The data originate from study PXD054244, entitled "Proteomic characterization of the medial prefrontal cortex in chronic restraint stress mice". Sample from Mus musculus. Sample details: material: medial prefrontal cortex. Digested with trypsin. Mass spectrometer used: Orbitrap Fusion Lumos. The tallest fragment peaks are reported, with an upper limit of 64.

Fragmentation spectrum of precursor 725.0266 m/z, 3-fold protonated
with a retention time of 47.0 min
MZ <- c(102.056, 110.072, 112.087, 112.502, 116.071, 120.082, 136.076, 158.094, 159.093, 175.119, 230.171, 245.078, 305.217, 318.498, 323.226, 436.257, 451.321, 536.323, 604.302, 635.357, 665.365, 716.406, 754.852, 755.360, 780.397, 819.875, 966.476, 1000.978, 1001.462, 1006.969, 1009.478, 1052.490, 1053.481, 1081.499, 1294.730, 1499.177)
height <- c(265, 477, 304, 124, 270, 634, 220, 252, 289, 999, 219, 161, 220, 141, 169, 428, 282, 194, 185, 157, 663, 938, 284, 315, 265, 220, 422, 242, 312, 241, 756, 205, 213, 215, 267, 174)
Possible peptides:
  [TMTpro]-MIREEEDWDETFLR | 99%
PTMs: a TMTpro tag on the N-terminus
Monoisotopic mass: 2172.0482 Da
Bonds covered: 7 of 13
Taxon: Mus musculus
Peak labels: {"102.06": "imm E", "112.09": "imm R-NH3", "120.08": "imm F", "158.09": "y1-NH3", "159.09": "imm W", "175.12": "y1", "245.08": "internal ED", "305.22": "whole tag", "436.26": "b1", "536.32": "y4", "604.30": "b7 2+", "665.37": "y5", "754.85": "b9 2+", "755.36": "b9 2+ isotope", "780.40": "y6", "966.48": "y7", "1081.50": "y8"}